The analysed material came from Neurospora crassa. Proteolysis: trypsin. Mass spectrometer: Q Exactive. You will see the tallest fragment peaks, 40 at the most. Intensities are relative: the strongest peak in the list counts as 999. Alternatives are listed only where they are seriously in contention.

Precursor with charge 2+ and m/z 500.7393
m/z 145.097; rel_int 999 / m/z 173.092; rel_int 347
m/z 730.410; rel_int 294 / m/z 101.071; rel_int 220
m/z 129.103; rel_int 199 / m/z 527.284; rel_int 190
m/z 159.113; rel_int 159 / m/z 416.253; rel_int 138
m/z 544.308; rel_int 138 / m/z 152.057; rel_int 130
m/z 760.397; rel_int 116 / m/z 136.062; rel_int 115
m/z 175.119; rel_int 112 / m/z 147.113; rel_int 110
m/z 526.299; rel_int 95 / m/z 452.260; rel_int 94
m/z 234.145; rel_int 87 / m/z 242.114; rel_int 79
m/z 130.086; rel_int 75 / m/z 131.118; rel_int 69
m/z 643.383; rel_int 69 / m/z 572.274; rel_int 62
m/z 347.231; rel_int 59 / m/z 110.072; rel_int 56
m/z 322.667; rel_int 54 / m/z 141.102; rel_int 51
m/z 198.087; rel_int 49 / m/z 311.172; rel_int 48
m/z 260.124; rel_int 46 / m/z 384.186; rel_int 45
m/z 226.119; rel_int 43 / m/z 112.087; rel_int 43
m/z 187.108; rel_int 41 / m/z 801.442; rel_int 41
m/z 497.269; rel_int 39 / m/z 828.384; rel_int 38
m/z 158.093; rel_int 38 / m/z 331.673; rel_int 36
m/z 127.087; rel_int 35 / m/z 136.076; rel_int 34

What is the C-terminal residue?
It is lysine (K).

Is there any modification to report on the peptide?
Yes, the peptide bears phosphorylation on S6.

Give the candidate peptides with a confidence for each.
* TASVQS(ph)LSK (high)

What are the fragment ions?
{"145.097": "a2", "173.092": "b2", "730.410": "y7-98", "101.071": "Q immonium", "129.103": "y1-18", "159.113": "SV-28 internal", "416.253": "y4-98", "544.308": "y5-98", "147.113": "y1", "234.145": "y2", "242.114": "b3-18", "130.086": "y1-17", "643.383": "y6-98", "347.231": "y3", "260.124": "b3", "187.108": "SV internal", "801.442": "y8-98", "828.384": "y7"}

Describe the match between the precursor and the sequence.
m/z (calc) = 500.7392; error = +0.3 ppm.

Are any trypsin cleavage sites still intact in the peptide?
No.

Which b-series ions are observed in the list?
b2 and b3.